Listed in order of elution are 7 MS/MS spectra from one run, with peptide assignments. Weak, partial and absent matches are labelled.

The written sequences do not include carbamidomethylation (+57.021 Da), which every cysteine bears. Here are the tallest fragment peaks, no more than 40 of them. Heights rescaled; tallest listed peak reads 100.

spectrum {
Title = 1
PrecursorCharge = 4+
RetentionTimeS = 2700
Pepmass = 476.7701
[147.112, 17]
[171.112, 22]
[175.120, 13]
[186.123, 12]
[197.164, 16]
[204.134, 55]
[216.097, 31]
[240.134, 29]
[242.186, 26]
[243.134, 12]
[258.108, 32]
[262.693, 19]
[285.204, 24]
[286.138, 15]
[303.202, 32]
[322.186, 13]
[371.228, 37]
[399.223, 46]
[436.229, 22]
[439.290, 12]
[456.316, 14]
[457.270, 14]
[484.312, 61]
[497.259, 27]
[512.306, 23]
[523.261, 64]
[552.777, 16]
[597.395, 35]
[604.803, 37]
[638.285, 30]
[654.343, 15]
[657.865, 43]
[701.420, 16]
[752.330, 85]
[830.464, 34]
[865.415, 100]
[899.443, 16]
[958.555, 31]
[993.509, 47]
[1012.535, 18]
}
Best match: LKEIIVSQKLNDSNFR
Est. probability: 99%
Competing matches: n/a
Chemical formula: C84H142N24O26
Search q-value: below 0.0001
Residues the ladder does not order: L1-K2, S7-Q8
Fragment annotation:
175.120	y_1
216.097	internal-SQ
242.186	b_2
243.134	internal-EI
322.186	y_2
371.228	b_3
436.229	y_3
456.316	a_4
484.312	b_4
497.259	y_8^2+
523.261	y_4
552.777	y_9-NH3^2+
597.395	b_5
604.803	y_10^2+
638.285	y_5
654.343	y_11^2+
752.330	y_6
865.415	y_7
993.509	y_8
Likely also present: IGAEVKEGDILVGK, 3+, precursor 476.61. Ions: y_1 147.112, b_2 171.112, y_2 204.134, y_3 303.202, y_7 701.420, y_8 830.464, b_9 899.443, y_9 958.555, b_10 1012.535

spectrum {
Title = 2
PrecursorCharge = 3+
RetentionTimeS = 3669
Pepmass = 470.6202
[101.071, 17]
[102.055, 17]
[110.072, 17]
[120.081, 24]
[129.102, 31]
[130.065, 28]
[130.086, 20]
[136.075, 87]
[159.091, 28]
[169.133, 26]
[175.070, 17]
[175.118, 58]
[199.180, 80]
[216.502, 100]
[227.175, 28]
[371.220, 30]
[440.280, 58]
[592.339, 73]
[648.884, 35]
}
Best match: ILLLTDERPLAR
Est. probability: 90%
Competing matches: n/a
Chemical formula: C63H112N18O18
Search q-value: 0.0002
Residues the ladder does not order: L3-D6, E7-A11
Fragment annotation:
102.055	imm(E)
175.118	y_1
199.180	a_2
227.175	b_2
371.220	y_6^2+
592.339	y_10^2+
648.884	y_11^2+

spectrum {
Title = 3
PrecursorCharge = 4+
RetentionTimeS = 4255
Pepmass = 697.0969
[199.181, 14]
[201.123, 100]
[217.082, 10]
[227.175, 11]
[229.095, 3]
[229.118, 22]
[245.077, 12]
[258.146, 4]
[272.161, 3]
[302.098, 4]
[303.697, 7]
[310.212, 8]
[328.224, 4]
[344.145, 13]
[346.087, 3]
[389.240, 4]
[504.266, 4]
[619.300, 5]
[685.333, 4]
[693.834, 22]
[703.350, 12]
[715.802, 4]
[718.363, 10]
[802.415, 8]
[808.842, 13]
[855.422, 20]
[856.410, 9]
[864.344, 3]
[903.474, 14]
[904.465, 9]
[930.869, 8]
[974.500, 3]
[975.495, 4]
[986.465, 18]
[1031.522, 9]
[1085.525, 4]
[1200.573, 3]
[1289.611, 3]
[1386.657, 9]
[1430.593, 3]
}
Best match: LLTVAGNSANNWGTPGSNGATVNFTGHK
Est. probability: 90%
Competing matches: n/a
Chemical formula: C120H185N37O40
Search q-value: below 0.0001
Residues the ladder does not order: V4-T14, G16-N18, N23-K28
Fragment annotation:
199.181	a_2
227.175	b_2
272.161	internal-TVA
310.212	b_3-H2O
328.224	b_3
685.333	y_6-H2O
693.834	y_14^2+
703.350	y_6
802.415	y_7
903.474	y_8
974.500	y_9
1031.522	y_10
1289.611	y_13
1386.657	y_14
Likely also present: DLDEGEDDDVMHVDDLEK, 3+, precursor 696.96. Ions: b_2 229.118, b_3 344.145, y_3 389.240, y_4 504.266, y_6 718.363, y_7 855.422, y_9 1085.525

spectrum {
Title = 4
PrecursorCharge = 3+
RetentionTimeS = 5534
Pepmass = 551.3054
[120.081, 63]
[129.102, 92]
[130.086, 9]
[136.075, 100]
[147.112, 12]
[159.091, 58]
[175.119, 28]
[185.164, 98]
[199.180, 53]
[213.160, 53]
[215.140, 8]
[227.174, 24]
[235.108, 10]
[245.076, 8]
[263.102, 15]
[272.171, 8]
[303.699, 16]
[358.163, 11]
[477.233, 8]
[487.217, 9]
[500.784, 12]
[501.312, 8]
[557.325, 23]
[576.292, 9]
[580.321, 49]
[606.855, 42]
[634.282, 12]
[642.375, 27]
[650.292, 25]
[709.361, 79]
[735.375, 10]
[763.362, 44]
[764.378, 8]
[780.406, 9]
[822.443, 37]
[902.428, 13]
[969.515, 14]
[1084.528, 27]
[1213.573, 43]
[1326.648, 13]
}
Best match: VLILEDFIEGGKYR
Est. probability: 99%
Competing matches: n/a
Chemical formula: C77H122N18O22
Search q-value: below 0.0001
Residues the ladder does not order: V1-L2, G10-Y13
Fragment annotation:
120.081	imm(F)
136.075	imm(Y)
175.119	y_1
185.164	a_2
199.180	internal-LI-CO
213.160	b_2
227.174	internal-LI
235.108	internal-DF-CO
245.076	internal-ED
263.102	internal-DF
358.163	internal-LED
580.321	y_5
709.361	y_6
822.443	y_7
969.515	y_8
1084.528	y_9
1213.573	y_10
1326.648	y_11

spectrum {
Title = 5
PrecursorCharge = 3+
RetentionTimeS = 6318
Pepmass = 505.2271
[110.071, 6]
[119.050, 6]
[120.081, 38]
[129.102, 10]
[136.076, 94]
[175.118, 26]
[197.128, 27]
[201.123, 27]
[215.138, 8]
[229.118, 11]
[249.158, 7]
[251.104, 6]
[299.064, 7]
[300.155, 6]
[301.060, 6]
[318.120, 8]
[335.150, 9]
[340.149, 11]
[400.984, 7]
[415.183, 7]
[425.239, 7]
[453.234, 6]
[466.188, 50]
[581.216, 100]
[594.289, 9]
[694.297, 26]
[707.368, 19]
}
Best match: EIDLADYLDMCR
Est. probability: 90%
Competing matches: n/a
Chemical formula: C63H100N16O23S2
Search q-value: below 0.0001
Residues the ladder does not order: E1-Y7
Fragment annotation:
136.076	imm(Y)
175.118	y_1
201.123	internal-ID-CO
215.138	a_2
229.118	internal-ID
300.155	internal-DLA
318.120	y_2-NH3
335.150	y_2
340.149	b_3-H2O
415.183	internal-DLAD
453.234	b_4-H2O
466.188	y_3
581.216	y_4
694.297	y_5

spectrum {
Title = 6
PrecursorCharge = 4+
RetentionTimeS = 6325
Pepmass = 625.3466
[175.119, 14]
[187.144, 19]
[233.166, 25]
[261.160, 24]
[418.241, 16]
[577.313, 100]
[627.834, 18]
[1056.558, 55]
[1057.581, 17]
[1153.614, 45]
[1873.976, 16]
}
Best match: QKVPDGVFIFLTPPDLAELKDR
Est. probability: 60%
Competing matches: n/a
Fragment annotation:
175.119	y_1
233.166	internal-FI-CO
261.160	internal-FI
418.241	y_3
577.313	y_10^2+
627.834	y_11^2+
1056.558	y_9
1153.614	y_10

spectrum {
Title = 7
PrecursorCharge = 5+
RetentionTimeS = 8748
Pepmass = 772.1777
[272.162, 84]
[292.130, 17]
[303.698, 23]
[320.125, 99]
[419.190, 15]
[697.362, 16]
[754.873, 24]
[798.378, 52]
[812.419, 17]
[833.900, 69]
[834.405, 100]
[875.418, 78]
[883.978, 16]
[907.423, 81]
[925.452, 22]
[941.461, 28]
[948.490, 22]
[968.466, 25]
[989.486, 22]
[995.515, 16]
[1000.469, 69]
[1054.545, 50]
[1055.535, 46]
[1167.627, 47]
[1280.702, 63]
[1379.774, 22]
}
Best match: TVALSGLDTLSHALESYVSVM(+15.99)ASDFTRPWSMEAIR
Est. probability: 90%
Competing matches: n/a
Chemical formula: C169H266N44O55S2
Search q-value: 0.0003
Residues the ladder does not order: T1-A3, L4-L14, E15-V18, S19-V20, F25-R27, P28-R35
Fragment annotation:
272.162	b_3
697.362	y_11^2+
754.873	y_12^2+
798.378	y_13^2+
833.900	y_14^2+
834.405	y_14^2+ isotope
875.418	y_7-NH3
907.423	y_15^2+
989.486	y_8
1000.469	y_17^2+
1379.774	b_14

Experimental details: organism=Streptococcus mutans serotype C. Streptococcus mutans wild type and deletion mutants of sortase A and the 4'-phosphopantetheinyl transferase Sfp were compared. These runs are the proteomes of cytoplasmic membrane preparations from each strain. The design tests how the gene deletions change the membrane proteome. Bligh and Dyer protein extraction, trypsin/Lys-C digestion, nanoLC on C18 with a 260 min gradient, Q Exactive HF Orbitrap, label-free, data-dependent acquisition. The peptides come from proteins digested with trypsin. The peptides were measured on Q Exactive HF.